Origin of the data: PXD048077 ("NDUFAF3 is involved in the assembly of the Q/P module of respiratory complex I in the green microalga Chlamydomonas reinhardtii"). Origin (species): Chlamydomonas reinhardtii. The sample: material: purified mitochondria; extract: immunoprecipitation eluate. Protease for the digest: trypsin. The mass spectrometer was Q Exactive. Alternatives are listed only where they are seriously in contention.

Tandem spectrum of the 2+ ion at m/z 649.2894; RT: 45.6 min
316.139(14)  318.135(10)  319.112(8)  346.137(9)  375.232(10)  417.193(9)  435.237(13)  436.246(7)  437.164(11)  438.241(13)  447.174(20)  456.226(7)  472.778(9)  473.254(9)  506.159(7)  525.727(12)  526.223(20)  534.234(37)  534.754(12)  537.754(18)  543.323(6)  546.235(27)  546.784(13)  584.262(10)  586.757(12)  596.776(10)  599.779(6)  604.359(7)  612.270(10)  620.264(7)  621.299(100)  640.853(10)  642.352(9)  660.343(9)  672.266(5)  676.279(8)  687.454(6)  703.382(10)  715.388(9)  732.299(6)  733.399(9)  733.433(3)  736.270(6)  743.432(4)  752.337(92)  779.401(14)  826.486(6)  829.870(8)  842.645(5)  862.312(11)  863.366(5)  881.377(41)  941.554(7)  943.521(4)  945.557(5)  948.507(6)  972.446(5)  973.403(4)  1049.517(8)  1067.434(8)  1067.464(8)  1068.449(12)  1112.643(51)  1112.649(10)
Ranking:
1. VMWEMGEPYR 0.99
Modifications: none | Calculated mass: 1296.5631 Da | Explained intensity: 40% | Cleavages seen: 5 of 9 | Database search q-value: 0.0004 | Precursor neutral mass: 1296.564 Da
Peak identities:
316.139(14)[?]  318.135(10)[?]  319.112(8)[?]  346.137(9)[?]  375.232(10)[?]  417.193(9)[b(3)]  435.237(13)[y(3)]  436.246(7)[?]  437.164(11)[?]  438.241(13)[?]  447.174(20)[?]  456.226(7)[?]  472.778(9)[?]  473.254(9)[?]  506.159(7)[?]  525.727(12)[y(8)-NH3^2]  526.223(20)[?]  534.234(37)[y(8)^2]  534.754(12)[?]  537.754(18)[?]  543.323(6)[?]  546.235(27)[b(4)]  546.784(13)[?]  584.262(10)[?]  586.757(12)[?]  596.776(10)[?]  599.779(6)[?]  604.359(7)[?]  612.270(10)[?]  620.264(7)[?]  621.299(100)[y(5)]  640.853(10)[?]  642.352(9)[?]  660.343(9)[?]  672.266(5)[?]  676.279(8)[?]  687.454(6)[?]  703.382(10)[?]  715.388(9)[?]  732.299(6)[?]  733.399(9)[?]  733.433(3)[?]  736.270(6)[?]  743.432(4)[?]  752.337(92)[y(6)]  779.401(14)[?]  826.486(6)[?]  829.870(8)[?]  842.645(5)[?]  862.312(11)[?]  863.366(5)[y(7)-H2O]  881.377(41)[y(7)]  941.554(7)[?]  943.521(4)[?]  945.557(5)[?]  948.507(6)[?]  972.446(5)[?]  973.403(4)[?]  1049.517(8)[?]  1067.434(8)[?]  1067.464(8)[y(8)]  1068.449(12)[?]  1112.643(51)[?]  1112.649(10)[?]